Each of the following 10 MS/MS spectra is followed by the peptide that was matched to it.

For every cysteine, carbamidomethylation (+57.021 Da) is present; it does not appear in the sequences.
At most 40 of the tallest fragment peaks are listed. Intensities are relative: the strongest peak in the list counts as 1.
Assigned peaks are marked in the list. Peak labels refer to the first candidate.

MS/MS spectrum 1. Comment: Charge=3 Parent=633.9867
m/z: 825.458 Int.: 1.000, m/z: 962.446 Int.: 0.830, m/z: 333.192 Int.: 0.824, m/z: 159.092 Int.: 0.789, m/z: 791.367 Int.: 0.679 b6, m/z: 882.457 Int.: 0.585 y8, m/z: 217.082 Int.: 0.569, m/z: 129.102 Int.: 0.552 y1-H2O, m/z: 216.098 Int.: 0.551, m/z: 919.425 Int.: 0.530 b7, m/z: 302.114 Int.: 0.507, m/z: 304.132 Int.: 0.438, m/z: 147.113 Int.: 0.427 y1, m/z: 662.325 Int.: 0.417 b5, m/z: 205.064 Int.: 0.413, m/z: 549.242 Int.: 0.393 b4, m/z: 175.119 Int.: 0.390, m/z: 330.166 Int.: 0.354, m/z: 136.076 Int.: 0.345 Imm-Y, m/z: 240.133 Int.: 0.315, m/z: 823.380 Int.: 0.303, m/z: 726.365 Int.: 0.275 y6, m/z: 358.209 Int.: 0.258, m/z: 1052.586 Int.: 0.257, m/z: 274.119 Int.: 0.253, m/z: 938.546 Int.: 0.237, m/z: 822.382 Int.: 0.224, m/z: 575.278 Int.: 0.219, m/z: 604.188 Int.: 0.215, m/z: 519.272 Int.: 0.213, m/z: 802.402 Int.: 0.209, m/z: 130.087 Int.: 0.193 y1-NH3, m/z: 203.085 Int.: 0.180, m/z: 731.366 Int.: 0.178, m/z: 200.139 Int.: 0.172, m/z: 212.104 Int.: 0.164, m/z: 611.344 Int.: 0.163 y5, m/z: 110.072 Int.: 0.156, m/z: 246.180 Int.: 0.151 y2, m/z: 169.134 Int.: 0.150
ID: YRDNLEQVGVDTTYVK, probability 0.99
Molecular formula: C83H130N22O29 | Matched intensity: 31% | Bond coverage: 9 of 15 | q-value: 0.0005 | Neutral mass: 1898.938 Da

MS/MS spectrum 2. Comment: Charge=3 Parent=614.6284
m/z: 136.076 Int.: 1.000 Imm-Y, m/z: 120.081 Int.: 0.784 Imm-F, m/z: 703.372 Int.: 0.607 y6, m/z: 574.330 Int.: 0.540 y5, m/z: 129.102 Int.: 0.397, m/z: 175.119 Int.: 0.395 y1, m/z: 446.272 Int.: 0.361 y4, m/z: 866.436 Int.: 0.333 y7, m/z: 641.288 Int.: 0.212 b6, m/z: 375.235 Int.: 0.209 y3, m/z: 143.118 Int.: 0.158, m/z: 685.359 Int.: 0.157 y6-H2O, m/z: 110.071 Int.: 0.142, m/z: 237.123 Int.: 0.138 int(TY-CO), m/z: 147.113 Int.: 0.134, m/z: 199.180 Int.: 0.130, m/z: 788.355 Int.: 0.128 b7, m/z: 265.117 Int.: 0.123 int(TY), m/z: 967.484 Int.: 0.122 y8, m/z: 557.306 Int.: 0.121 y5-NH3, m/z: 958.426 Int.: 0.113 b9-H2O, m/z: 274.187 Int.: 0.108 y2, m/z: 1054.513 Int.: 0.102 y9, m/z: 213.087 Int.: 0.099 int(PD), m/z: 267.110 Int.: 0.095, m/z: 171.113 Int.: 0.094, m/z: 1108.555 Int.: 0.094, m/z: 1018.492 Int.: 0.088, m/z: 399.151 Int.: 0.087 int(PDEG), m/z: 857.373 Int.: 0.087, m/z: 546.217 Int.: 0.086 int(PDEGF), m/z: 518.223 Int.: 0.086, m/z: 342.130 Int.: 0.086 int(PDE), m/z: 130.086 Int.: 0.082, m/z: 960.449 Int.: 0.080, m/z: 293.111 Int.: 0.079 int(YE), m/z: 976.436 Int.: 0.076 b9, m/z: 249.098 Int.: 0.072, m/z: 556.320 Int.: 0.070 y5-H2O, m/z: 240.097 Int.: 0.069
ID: KNPDEGFSTYEQATVR, probability 0.99
Molecular formula: C79H120N22O29 | Matched intensity: 77% | Bond coverage: 10 of 15 | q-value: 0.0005 | Neutral mass: 1840.863 Da

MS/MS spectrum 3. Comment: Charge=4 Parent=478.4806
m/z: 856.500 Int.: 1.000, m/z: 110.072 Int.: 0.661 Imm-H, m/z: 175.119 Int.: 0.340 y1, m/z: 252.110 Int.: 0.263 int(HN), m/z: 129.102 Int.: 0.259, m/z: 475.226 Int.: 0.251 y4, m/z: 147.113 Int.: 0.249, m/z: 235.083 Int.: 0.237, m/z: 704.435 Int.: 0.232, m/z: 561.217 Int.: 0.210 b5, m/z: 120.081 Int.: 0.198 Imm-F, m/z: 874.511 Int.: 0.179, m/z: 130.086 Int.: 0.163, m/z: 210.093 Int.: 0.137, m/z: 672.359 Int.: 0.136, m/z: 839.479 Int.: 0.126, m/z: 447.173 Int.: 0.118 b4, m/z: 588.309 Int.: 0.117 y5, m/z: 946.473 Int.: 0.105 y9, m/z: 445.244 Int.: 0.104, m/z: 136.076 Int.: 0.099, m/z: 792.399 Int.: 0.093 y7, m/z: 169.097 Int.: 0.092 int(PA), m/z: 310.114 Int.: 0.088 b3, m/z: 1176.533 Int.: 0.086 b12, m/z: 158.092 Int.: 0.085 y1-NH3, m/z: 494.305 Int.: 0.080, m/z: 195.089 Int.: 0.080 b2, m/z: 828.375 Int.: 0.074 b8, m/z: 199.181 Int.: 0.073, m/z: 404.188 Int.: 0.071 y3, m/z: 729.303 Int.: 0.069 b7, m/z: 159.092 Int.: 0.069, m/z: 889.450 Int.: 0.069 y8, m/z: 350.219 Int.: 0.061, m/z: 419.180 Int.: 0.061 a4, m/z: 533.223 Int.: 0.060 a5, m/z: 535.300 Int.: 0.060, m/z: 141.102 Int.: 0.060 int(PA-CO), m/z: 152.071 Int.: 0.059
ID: HGDHNPAVHGPGFLANDR, probability 0.99
Molecular formula: C82H119N29O25 | Matched intensity: 49% | Bond coverage: 14 of 17 | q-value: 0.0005 | Neutral mass: 1909.893 Da

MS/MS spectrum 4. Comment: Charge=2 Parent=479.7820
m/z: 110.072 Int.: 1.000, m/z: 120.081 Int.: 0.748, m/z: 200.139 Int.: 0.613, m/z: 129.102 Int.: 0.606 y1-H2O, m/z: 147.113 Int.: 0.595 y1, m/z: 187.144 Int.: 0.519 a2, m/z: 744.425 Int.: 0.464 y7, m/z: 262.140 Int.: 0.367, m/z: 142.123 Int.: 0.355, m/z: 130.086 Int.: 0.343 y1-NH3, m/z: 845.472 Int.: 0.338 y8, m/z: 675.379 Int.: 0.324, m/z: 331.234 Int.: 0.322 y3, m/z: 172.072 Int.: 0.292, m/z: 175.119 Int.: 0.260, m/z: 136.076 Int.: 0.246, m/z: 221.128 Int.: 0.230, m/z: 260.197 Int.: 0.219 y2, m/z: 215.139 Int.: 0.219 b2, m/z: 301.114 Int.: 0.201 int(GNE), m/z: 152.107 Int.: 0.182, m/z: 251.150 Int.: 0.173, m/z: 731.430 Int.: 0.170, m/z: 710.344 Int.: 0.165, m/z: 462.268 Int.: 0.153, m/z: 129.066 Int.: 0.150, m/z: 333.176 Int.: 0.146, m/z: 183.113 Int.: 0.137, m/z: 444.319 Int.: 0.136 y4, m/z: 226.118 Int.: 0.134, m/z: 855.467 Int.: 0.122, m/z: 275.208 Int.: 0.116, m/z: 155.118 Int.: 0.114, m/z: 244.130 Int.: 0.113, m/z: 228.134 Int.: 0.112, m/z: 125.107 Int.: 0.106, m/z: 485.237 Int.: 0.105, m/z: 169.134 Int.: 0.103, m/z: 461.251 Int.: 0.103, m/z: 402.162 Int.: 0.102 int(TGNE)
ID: LTGNEIALK, probability 0.99
Molecular formula: C42H75N11O14 | Matched intensity: 37% | Bond coverage: 6 of 8 | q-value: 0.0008 | Neutral mass: 957.549 Da

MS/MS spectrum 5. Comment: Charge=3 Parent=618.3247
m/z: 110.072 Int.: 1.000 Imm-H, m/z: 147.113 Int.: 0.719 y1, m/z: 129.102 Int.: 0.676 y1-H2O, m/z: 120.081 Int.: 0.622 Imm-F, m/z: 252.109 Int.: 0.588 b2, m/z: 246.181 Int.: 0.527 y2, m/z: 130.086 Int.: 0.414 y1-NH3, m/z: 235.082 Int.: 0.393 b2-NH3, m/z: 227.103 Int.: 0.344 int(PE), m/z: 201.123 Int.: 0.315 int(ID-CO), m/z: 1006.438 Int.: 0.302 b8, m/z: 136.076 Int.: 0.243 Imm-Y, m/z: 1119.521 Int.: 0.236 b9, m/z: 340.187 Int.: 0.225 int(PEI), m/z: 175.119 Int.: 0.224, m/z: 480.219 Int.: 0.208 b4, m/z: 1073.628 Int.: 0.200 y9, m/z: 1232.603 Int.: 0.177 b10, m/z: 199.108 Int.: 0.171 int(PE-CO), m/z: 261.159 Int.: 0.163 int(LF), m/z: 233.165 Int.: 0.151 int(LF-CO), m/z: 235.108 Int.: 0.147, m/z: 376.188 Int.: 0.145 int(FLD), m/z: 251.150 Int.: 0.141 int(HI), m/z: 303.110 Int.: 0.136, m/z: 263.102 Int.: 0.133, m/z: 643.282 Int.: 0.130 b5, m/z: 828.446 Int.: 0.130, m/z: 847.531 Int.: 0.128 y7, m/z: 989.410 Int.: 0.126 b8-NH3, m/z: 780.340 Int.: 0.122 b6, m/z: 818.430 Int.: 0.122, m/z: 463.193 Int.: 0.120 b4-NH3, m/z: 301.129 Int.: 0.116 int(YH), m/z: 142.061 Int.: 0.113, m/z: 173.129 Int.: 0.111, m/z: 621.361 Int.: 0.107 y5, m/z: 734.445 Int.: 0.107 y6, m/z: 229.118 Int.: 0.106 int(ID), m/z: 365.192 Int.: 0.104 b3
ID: NHIDYHPEILFLDVK, probability 0.99
Molecular formula: C87H129N21O24 | Matched intensity: 89% | Bond coverage: 10 of 14 | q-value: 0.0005 | Neutral mass: 1851.952 Da

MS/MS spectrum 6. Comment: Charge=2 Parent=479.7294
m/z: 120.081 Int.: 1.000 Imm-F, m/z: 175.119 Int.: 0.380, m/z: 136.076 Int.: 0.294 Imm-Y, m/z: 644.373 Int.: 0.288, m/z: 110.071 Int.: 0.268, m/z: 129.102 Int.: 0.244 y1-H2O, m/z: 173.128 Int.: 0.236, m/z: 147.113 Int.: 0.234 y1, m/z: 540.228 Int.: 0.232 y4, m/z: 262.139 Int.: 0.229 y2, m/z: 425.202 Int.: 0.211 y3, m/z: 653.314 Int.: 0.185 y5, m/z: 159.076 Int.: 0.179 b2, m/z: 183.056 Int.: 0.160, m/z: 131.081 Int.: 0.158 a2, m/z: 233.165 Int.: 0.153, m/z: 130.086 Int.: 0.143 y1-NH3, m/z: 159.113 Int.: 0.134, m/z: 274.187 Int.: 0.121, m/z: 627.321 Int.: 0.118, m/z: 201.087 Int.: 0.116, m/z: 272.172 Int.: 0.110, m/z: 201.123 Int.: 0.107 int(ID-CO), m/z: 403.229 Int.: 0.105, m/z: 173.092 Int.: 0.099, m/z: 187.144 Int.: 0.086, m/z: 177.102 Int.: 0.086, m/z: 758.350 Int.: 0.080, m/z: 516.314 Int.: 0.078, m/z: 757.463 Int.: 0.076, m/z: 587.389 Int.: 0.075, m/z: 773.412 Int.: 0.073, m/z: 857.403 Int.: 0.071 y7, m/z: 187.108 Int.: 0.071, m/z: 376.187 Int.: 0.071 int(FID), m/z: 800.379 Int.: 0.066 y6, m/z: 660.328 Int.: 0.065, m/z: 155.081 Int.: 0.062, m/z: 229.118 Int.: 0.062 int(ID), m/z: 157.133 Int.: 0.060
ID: TGFIDYDK, probability 0.99
Molecular formula: C44H63N9O15 | Matched intensity: 53% | Bond coverage: 7 of 7 | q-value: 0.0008 | Neutral mass: 957.444 Da

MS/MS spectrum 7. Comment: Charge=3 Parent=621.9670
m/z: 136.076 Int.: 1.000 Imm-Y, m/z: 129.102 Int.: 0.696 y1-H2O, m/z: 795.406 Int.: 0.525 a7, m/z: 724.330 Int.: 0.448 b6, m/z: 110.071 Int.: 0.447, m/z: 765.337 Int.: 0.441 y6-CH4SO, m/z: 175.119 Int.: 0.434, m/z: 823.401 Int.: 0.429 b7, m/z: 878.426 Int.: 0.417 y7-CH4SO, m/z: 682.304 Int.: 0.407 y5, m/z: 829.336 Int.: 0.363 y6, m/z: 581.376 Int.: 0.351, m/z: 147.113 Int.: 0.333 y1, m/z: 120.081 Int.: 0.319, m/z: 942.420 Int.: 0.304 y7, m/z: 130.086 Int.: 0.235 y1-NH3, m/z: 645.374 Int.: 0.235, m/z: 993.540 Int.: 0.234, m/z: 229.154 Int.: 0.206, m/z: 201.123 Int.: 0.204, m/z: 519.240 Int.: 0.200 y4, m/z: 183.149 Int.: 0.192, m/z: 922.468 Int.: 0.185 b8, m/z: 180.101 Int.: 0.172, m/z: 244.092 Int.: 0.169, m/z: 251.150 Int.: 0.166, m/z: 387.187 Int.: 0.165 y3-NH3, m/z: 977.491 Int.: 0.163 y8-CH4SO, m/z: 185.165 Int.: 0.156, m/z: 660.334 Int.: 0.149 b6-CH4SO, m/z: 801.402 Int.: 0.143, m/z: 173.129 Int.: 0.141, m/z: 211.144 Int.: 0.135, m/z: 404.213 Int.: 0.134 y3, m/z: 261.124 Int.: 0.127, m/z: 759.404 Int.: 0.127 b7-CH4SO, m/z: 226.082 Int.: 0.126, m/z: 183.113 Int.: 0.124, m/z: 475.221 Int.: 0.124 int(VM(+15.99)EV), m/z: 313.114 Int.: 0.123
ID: YGKVM(+15.99)EVVIM(+15.99)YDQEK, probability 0.99
Molecular formula: C82H130N18O27S2 | Matched intensity: 62% | Bond coverage: 8 of 14 | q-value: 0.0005 | Neutral mass: 1862.879 Da

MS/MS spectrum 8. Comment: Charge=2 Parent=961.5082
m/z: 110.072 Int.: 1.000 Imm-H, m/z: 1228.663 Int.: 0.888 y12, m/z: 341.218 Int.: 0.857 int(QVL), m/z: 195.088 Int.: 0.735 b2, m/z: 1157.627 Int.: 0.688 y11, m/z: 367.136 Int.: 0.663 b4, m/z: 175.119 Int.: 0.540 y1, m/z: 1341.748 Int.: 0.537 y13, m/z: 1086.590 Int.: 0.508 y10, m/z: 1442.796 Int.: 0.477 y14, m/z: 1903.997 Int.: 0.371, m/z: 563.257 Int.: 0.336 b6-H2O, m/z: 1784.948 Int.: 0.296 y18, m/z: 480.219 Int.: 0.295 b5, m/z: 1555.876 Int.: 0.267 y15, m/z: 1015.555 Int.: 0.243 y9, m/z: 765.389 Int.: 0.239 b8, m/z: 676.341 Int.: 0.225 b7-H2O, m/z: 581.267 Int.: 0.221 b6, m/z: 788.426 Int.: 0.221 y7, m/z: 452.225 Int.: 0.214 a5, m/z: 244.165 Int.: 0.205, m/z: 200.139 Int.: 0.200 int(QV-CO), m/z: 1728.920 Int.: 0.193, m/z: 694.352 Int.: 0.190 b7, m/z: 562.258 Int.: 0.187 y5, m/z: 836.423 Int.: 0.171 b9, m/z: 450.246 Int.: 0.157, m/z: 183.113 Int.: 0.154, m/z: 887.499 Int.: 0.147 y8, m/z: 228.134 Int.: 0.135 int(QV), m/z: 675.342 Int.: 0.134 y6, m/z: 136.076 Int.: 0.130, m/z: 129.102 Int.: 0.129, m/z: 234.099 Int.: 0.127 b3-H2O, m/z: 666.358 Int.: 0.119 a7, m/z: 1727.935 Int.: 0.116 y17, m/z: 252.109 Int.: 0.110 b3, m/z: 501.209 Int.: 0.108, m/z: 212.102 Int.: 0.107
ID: HGGDLTLAAAQVLLSQGDR, probability 0.99
Molecular formula: C81H136N26O28 | Matched intensity: 88% | Bond coverage: 15 of 18 | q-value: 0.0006 | Neutral mass: 1921.002 Da

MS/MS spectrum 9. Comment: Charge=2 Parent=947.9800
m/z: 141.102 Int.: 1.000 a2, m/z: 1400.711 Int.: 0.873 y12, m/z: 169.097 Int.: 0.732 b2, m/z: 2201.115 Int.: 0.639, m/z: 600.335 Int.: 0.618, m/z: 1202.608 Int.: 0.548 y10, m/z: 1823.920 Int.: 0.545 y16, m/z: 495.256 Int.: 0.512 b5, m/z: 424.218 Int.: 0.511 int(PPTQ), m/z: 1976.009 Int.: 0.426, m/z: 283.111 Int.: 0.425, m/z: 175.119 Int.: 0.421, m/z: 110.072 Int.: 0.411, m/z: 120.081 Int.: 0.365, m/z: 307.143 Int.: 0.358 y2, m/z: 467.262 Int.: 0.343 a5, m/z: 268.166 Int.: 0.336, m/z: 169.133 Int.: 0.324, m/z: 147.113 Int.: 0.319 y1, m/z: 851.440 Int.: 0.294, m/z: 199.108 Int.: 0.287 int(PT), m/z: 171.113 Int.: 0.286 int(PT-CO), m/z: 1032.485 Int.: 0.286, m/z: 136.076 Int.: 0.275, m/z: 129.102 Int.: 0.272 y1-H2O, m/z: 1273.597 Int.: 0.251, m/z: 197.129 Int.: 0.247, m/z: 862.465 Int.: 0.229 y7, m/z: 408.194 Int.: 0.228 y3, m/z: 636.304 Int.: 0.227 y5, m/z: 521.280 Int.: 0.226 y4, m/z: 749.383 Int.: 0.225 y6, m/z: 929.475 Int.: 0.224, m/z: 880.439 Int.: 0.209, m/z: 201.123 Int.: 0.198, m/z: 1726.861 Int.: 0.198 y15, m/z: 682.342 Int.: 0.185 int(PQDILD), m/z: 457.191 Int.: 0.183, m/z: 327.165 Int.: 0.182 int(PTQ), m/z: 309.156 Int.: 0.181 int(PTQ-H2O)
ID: APPTQPTPQDILDLTCK, probability 0.99
Molecular formula: C82H135N21O28S | Matched intensity: 58% | Bond coverage: 11 of 16 | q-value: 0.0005 | Neutral mass: 1893.945 Da

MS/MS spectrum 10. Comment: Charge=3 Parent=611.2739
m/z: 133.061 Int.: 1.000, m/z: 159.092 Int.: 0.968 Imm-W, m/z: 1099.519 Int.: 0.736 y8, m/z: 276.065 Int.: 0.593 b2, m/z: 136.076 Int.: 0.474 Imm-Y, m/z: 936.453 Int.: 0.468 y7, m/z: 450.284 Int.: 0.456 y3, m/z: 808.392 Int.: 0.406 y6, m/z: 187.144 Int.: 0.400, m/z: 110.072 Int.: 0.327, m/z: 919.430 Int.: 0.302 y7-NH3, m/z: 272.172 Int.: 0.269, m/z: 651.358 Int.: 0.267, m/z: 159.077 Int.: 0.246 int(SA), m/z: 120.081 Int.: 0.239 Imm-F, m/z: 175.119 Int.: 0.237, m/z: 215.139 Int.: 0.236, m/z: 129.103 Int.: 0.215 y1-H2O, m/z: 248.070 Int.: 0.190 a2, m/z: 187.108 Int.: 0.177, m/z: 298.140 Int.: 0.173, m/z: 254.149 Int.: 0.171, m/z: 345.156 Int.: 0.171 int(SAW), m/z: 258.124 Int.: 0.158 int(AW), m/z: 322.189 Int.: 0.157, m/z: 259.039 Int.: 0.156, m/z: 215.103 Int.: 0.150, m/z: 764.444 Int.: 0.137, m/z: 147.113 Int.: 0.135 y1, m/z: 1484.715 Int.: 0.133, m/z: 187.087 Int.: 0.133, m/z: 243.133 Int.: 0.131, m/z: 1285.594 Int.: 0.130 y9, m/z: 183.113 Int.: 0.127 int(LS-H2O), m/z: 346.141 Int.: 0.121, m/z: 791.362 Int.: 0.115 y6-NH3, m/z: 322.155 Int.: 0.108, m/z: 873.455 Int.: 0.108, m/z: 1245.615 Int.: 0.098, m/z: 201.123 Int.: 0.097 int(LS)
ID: DCLSAWYQNEDFRK, probability 0.99
Molecular formula: C80H114N22O26S | Matched intensity: 57% | Bond coverage: 7 of 13 | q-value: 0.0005 | Neutral mass: 1830.800 Da

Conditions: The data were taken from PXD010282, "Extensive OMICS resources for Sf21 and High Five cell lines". Species in the dataset: Spodoptera frugiperda and Trichoplusia ni. Protein digestion was performed with trypsin. Charge deconvolution was applied to those fragments whose charge was readable.